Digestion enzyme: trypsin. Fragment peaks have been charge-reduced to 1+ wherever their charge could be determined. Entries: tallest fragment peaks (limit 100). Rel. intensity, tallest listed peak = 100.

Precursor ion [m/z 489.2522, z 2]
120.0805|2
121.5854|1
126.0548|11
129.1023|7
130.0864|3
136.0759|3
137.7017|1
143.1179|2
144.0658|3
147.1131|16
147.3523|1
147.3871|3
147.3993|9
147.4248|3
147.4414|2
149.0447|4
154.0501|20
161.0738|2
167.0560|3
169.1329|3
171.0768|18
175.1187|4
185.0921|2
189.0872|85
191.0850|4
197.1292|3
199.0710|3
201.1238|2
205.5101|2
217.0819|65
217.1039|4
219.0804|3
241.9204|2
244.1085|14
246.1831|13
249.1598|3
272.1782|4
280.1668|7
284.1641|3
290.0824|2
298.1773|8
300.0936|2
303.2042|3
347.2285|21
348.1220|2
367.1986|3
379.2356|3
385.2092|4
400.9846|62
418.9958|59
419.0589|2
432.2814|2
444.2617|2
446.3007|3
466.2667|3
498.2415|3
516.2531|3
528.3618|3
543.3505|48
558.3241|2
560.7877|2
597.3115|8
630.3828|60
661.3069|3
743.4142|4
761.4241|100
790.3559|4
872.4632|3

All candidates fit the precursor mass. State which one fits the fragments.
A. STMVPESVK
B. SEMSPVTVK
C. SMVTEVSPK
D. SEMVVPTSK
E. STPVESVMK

Final answer: B, SEMSPVTVK.

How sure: 99%
Fragment annotation:
- 129.1023: y(1)-H2O
- 130.0864: y(1)-NH3
- 147.1131: y(1)
- 169.1329: int PV-CO
- 185.0921: int SP
- 189.0872: a(2)
- 191.0850: int MS-CO
- 197.1292: int PV
- 199.0710: b(2)-H2O
- 201.1238: int VT
- 217.0819: b(2)
- 219.0804: int MS
- 246.1831: y(2)
- 272.1782: y(5)++
- 280.1668: int PVT-H2O
- 298.1773: int PVT
- 347.2285: y(3)
- 348.1220: b(3)
- 385.2092: int SPVT
- 446.3007: y(4)
- 543.3505: y(5)
- 630.3828: y(6)
- 743.4142: y(7)-H2O
- 761.4241: y(7)
- 872.4632: y(8)-H2O